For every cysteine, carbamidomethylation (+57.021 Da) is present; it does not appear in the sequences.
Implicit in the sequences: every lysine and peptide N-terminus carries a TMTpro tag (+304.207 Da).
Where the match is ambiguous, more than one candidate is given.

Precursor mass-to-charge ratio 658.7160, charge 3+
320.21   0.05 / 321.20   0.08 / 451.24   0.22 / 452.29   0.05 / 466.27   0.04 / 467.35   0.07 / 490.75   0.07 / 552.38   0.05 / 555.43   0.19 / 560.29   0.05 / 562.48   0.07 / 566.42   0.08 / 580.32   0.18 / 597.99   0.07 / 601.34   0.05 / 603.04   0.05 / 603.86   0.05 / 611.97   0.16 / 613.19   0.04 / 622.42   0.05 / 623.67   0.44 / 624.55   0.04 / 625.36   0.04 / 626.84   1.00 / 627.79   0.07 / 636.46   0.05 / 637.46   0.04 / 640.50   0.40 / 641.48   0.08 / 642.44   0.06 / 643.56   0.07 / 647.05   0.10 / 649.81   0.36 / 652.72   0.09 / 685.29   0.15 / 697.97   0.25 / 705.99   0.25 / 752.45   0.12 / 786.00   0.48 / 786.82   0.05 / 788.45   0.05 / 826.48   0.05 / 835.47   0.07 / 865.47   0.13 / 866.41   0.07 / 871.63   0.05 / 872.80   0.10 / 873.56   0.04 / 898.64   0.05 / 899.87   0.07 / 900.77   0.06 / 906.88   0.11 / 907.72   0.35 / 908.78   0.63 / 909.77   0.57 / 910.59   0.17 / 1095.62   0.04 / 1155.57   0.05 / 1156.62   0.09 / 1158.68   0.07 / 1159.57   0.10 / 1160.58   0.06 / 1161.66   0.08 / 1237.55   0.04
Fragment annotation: 451.24 is y1 +K, 580.32 is y2 +E, 752.45 is y4 +GD, 865.47 is y5 +L, 1237.55 is y8 +NEE, 490.75 is b3^2+ +KNE, 555.43 is b4^2+ +E, 611.97 is b5^2+ +L, 640.50 is b6^2+ +G, 697.97 is b7^2+ +D, 652.72 is parent-H2O^3+, 452.29 is y1 M+1, 866.41 is y5 M+1
Putative peptide: KNEELGDEK
Reliability: very strong, 99%
Modified residues: only the fixed ones | Elemental formula: C67[13C]21H147N15[15N]6O28 | Intensity explained: 22% | Bonds covered: 7 of 8 | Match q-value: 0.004 | From protein: Leucine-rich repeat and calponin homology domain-containing protein 2 (LRCH2, Q5VUJ6) | Organism: Homo sapiens | Order not fixed by the main ion series: N2-E3

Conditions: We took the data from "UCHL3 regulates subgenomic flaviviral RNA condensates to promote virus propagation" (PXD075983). The analysed material came from Homo sapiens. Peptides were produced with trypsin as the protease. Note that the data were acquired on Q Exactive HF with CID fragmentation. Expect fragment mass errors of up to 0.5 m/z.